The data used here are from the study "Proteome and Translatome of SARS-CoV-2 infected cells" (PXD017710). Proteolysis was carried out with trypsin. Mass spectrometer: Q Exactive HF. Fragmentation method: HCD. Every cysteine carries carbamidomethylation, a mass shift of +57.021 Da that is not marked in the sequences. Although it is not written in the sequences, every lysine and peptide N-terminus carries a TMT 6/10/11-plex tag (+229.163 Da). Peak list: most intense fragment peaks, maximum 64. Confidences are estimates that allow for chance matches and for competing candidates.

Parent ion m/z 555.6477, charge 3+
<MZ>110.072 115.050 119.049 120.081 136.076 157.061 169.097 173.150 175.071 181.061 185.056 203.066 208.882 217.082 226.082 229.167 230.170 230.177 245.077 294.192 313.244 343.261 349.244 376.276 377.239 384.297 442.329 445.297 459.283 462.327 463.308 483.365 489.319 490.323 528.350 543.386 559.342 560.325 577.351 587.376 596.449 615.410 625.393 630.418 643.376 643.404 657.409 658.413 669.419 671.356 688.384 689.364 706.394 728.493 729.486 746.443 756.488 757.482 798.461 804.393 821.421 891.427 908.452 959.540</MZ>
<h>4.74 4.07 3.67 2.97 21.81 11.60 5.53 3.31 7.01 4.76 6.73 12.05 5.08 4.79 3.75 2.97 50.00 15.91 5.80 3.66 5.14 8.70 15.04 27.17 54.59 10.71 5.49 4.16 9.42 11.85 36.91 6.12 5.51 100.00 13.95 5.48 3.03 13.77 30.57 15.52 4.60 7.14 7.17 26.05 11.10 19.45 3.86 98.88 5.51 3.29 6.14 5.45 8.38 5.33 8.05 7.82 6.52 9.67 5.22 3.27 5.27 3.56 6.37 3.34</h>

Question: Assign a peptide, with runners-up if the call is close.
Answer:
1) FLPAVSDENSK - 99%

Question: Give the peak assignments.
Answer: 376.276 (y1); 463.308 (y2); 577.351 (y3); 706.394 (y4); 821.421 (y5); 908.452 (y6); 377.239 (b1); 490.323 (b2); 587.376 (b3); 658.413 (b4); 757.482 (b5); 959.540 (b7); 445.297 (y2-18); 559.342 (y3-18); 560.325 (y3-17); 688.384 (y4-18); 689.364 (y4-17); 804.393 (y5-17); 891.427 (y6-17); 349.244 (a1); 462.327 (a2); 630.418 (a4); 729.486 (a5); 169.097 (int(PA)); 175.071 (int(SD-28)); 185.056 (int(SD-18)); 203.066 (int(SD)); 217.082 (int(DE-28)); 245.077 (int(DE)); 120.081 (imm F); 230.170 (intact tag)

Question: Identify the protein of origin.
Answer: 28S rRNA (cytosine(4447)-C(5))-methyltransferase (NOP2, P46087), residues 31 to 41.

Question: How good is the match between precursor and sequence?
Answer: Referenced to the computed m/z of 555.6468, the error is +1.6 ppm.

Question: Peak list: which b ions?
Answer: b1, b2, b3, b4, b5 and b7.